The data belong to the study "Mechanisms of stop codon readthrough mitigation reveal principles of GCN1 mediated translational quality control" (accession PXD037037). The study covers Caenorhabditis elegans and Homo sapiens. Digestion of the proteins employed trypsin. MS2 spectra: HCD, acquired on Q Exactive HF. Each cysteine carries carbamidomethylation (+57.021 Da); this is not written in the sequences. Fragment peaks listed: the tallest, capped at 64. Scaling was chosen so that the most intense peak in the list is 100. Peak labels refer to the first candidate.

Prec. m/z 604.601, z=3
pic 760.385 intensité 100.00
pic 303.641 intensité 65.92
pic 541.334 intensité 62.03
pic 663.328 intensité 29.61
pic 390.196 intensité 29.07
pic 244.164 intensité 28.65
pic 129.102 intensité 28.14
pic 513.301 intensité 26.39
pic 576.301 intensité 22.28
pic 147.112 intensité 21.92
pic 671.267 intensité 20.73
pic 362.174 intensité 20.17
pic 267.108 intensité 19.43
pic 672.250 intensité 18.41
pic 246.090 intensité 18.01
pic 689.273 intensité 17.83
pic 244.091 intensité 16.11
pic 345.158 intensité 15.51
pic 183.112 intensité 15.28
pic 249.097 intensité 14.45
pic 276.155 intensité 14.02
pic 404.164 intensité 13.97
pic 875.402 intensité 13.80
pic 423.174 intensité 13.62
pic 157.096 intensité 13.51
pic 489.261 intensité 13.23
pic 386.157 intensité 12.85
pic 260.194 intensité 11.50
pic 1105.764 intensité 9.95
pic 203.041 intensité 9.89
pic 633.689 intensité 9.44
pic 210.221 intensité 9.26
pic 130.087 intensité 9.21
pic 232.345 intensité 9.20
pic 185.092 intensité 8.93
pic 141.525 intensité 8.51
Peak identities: 147.112 is y1; 276.155 is y2; 390.196 is y3; 489.261 is y4; 576.301 is y5; 663.328 is y6; 760.385 is y7; 875.402 is y8; 267.108 is b2; 404.164 is b3; 689.273 is b6; 129.102 is y1-18; 130.087 is y1-17; 249.097 is b2-18; 386.157 is b3-18; 671.267 is b6-18; 672.250 is b6-17; 157.096 is int PS-28; 185.092 is int PS; 244.091 is int NE; 423.174 is int HNGN
Possible peptides:
1. EHHNGNFTDPSSVNEK (almost certain)
Explained intensity: 59%
Protein: Vacuole membrane protein 1 (VMP1, Q96GC9)
Protein positions: 18-33
Precursor neutral mass: 1810.781 Da